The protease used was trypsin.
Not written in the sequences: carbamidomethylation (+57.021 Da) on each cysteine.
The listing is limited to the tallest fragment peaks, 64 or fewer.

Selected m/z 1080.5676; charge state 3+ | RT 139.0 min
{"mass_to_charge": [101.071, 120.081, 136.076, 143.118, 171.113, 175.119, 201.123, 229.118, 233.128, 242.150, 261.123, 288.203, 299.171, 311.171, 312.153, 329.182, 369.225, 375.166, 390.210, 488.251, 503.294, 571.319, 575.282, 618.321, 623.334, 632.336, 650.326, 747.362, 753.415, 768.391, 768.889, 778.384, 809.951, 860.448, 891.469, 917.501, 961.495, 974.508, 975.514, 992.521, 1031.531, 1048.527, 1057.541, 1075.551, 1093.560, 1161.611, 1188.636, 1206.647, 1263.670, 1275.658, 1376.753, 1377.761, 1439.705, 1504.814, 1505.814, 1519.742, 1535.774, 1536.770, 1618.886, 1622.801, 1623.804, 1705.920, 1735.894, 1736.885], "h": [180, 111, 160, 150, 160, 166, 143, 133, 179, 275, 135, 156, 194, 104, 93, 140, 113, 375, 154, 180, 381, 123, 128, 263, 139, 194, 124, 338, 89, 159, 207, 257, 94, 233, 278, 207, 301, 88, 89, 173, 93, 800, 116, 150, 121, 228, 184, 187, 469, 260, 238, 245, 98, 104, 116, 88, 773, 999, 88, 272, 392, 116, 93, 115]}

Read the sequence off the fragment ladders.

Precursor at m/z 1080.5676 and 3+, hence neutral mass 3238.681 Da.

The y-ion series, read from the C-terminus, with a start of 19.018 (water plus a proton):
y1 175.119: +156.101 = R
y3 390.210: +215.091 = a gap that fits N + T, or Q + S (order open)
y4 503.294: +113.084 = L/I
y5 618.321: +115.027 = D
y6 747.362: +129.041 = E
y7 860.448: +113.086 = L/I
y8 961.495: +101.047 = T
y9 1048.527: +87.032 = S
y10 1161.611: +113.084 = L/I
y11 1275.658: +114.047 = N
y13 1535.774: +260.116 = a gap that fits L/I + M(+15.99), or P + Y (order open)
y14 1622.801: +87.027 = S
y15 1735.894: +113.093 = L/I
MH+ - last y ion: 1503.79 = a gap, not read here

Reading the b ions from the N-terminus, with a proton (1.007) as the start:
b(n) 650.326: +649.319 = a gap, not read here
b(n) 778.384: +128.058 = Q
b(n) 891.469: +113.085 = L/I
b(n) 992.521: +101.052 = T
b(n) 1093.560: +101.039 = T
b(n) 1206.647: +113.087 = L/I
b(n) 1263.670: +57.023 = G
b(n) 1376.753: +113.083 = L/I
b(n) 1504.814: +128.061 = Q

Result: [649.319]QLTTLGLQLS[260.116]NLSTLEDL[215.091]R, incomplete where a mass is shown. Read L as L or I.

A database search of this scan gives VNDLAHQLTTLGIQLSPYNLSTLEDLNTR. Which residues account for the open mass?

VNDLAH weighs 649.318, for the gap of 649.319.
PY weighs 260.116, for the gap of 260.116.
NT weighs 215.091, for the gap of 215.091.
The whole peptide comes to 3238.683 Da, against 3238.681 measured.

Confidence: 99%
Peak assignments:
y(1)	175.119
y(3)	390.210
y(4)	503.294
y(5)	618.321
y(6)	747.362
y(7)	860.448
y(8)	961.495
y(9)	1048.527
y(10)	1161.611
y(11)	1275.658
y(13)	1535.774
y(13)(2+)	768.391
y(14)	1622.801
y(15)	1735.894
b(6)	650.326
b(7)	778.384
b(8)	891.469
b(9)	992.521
b(10)	1093.560
b(11)	1206.647
b(12)	1263.670
b(12)(2+)	632.336
b(13)	1376.753
b(14)	1504.814
b(9)-H2O	974.508
b(9)-NH3(2+)	488.251
b(10)-H2O	1075.551
b(11)-H2O	1188.636
b(12)-H2O(2+)	623.334
b(19)-NH3(2+)	1031.531
internal-LG-CO	143.118
internal-LG	171.113
internal-LS	201.123
internal-DL	229.118
internal-PY-CO	233.128
internal-QL	242.150
internal-PY	261.123
internal-GIQ	299.171
internal-QLS-H2O	311.171
internal-QLS	329.182
internal-PYN	375.166
internal-PYNLS	575.282
imm(Q)	101.071
imm(Y)	136.076
y(13)(2+) iso1	768.889
b(9)-H2O iso1	975.514
b(13) iso1	1377.761
b(14) iso1	1505.814
y(13) iso1	1536.770
y(14) iso1	1623.804
y(15) iso1	1736.885